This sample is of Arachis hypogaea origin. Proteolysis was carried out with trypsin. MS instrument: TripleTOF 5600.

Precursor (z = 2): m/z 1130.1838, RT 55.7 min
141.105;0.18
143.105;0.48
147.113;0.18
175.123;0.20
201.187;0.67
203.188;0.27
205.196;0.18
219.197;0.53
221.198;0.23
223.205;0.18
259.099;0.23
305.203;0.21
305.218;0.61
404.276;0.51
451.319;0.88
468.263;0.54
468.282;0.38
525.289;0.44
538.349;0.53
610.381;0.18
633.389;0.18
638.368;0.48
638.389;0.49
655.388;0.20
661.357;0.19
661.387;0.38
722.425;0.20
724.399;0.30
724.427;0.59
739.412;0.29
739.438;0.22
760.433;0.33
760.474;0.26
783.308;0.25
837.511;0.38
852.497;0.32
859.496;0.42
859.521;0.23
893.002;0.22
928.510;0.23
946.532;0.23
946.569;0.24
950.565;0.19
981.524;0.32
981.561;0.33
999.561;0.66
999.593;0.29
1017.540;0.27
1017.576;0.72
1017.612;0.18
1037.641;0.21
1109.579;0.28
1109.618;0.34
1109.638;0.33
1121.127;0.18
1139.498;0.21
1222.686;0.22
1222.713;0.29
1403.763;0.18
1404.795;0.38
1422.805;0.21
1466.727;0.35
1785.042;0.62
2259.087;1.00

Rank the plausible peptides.
- [+304.2054]-YGLTLEQLSLLWSK[+304.2054]: confident, 99%

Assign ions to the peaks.
451.319 = y1; 724.427 = y3; 538.349 = y2; 638.389 = b3; 525.289 = b2; 859.496 = y12-NH3++; 1404.795 = b10-H2O; 468.282 = b1; 837.511 = y4; 1109.618 = b7; 981.561 = b6; 852.497 = b5; 739.438 = b4; 1222.686 = b8; 1422.805 = b10; 1037.641 = y6; 610.381 = a3

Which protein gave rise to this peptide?
allantoinase (Ahy_A10g051072, A0A445BBF5), residues 418 to 431 (not unique: other genes encoding it, 1).